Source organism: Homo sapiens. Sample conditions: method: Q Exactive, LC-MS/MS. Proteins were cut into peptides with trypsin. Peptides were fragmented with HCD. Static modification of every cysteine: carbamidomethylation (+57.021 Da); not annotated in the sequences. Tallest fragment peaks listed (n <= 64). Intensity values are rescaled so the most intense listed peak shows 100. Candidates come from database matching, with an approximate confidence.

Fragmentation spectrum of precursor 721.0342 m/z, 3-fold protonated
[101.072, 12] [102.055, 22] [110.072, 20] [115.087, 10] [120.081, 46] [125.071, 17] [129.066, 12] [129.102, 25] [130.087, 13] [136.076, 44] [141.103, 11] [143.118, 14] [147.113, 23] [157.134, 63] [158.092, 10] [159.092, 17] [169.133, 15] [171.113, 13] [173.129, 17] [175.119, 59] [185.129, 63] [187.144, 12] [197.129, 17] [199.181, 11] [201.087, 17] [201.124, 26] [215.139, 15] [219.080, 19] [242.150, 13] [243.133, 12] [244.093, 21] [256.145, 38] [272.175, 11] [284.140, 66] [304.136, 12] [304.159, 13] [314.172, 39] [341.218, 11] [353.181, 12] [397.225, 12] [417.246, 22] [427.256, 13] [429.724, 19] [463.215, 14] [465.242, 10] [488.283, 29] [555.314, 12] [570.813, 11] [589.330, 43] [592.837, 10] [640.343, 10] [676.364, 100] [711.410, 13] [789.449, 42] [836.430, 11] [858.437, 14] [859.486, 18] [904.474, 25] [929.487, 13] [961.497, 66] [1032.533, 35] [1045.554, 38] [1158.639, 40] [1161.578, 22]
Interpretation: ALELQGVM[+15.9949]AAEAGDLSTALER
Confidence in the match: 99%
Modifications: oxidation on M8
Chemical formula: C90H153N25O34S
Theoretical neutral mass: 2160.0732 Da
Error: +3.5 ppm
Explained intensity: 57%
Precursor neutral mass: 2160.081 Da
Fragment ions:
101.07 → immonium Q
102.06 → immonium E
129.07 → int AG
157.13 → a2
158.09 → y1-NH3
173.13 → int LS-CO
175.12 → y1
185.13 → b2
201.09 → int AE
201.12 → int LS
215.14 → int LE-CO
219.08 → int M[+15.9949]A
242.15 → int LQ
243.13 → int LE
244.09 → int AGD
304.16 → y2
314.17 → b3
417.25 → y3
427.26 → b4
488.28 → y4
555.31 → b5
589.33 → y5
676.36 → y6
711.41 → b7
789.45 → y7
858.44 → b8
904.47 → y8
961.50 → y9
1032.53 → y10
1161.58 → y11